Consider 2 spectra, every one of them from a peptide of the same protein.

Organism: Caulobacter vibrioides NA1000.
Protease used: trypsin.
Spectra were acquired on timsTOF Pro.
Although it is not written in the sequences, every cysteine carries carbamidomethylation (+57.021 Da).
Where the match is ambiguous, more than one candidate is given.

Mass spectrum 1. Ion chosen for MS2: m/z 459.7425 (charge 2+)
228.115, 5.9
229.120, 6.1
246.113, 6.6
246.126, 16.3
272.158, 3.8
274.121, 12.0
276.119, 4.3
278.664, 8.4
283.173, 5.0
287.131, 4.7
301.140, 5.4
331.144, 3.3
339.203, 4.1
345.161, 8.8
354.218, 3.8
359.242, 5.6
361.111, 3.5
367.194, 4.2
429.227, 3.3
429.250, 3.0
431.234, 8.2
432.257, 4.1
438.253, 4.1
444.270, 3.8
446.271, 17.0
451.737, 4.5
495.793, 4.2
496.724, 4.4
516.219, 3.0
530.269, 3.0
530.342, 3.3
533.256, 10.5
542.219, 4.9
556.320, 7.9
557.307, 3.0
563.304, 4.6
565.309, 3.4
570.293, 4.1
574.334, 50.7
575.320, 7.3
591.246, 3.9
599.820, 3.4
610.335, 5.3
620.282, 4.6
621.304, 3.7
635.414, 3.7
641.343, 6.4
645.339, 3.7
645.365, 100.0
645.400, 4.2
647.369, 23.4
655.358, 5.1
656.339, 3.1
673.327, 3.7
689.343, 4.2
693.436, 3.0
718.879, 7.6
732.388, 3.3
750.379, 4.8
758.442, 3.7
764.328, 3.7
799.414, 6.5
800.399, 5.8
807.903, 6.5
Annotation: 359.242 -> y3, 446.271 -> y4, 574.334 -> y5, 645.365 -> y6, 758.442 -> y7, 274.121 -> b2, 345.161 -> b3, 673.327 -> b6, 429.250 -> y4-NH3, 556.320 -> y5-H2O, 557.307 -> y5-NH3, 278.664 -> y5-H2O(2+), 246.126 -> a2, 645.339 -> a6, 272.158 -> internal-SLA
Candidate sequences:
  CLAQSLAR, probability 99%

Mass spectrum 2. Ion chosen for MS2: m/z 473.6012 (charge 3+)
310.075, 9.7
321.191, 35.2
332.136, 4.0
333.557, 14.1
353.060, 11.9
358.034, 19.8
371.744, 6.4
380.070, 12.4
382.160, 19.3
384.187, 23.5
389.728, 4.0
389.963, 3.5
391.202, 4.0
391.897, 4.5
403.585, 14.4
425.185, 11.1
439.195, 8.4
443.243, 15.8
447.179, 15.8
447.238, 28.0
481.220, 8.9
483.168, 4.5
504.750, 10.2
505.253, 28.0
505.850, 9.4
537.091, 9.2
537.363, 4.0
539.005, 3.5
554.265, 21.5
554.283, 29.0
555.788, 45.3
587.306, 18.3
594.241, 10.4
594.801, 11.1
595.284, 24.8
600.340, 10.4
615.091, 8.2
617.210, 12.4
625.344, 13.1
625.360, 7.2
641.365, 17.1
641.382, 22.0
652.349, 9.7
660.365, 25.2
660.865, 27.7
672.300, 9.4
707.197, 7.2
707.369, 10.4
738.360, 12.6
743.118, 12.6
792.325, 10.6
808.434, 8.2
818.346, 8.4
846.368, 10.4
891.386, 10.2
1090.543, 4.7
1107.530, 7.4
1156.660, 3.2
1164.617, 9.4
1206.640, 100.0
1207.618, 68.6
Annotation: 641.382 -> y5, 321.191 -> y5(2+), 389.728 -> y6(2+), 447.238 -> y7(2+), 504.750 -> y8(2+), 554.283 -> y9(2+), 1206.640 -> y10, 660.365 -> y11(2+), 1090.543 -> y9-NH3, 660.865 -> y11(2+) 13C
Candidate sequences:
  VLVVDDHPVNRR, probability 99%

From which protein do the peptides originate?
histidine kinase (CCNA_03171, A0A0H3CCG2).

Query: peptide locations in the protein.
VLVVDDHPVNRR (720-731), CLAQSLAR (834-841).

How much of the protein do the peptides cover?
20 of 850 residues; coverage 2%.